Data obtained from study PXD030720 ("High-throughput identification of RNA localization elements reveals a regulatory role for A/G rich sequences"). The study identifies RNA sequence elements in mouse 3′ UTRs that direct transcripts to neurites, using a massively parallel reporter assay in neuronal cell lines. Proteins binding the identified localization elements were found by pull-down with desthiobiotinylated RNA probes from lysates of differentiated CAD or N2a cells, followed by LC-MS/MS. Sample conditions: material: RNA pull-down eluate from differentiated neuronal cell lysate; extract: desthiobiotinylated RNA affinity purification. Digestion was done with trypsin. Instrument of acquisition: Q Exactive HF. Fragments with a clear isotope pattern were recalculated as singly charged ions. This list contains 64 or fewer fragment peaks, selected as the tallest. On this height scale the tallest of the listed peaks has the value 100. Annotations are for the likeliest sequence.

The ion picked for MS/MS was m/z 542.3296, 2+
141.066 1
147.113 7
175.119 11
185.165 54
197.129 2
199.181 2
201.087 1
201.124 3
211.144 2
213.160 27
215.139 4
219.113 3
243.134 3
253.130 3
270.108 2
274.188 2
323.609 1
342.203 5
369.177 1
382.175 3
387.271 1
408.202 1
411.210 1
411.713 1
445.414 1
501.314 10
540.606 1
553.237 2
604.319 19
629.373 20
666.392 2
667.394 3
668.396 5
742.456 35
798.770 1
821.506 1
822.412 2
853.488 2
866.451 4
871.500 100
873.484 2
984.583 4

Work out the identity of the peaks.
mz,ion
175.119,y1 +R
274.188,y2 +V
387.271,y3 +I
501.314,y4 +N
629.373,y5 +Q
742.456,y6 +L
871.500,y7 +E
984.583,y8 +I
213.160,b2 +VI
342.203,b3 +E
853.488,y7-H2O
185.165,a2
215.139,int(IE-CO)
243.134,int(IE)

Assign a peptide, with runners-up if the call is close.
{"VIELQNIVR": "99%"}

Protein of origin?
Glutamine--tRNA ligase (Qars1, Q8BML9), residues 644 to 652.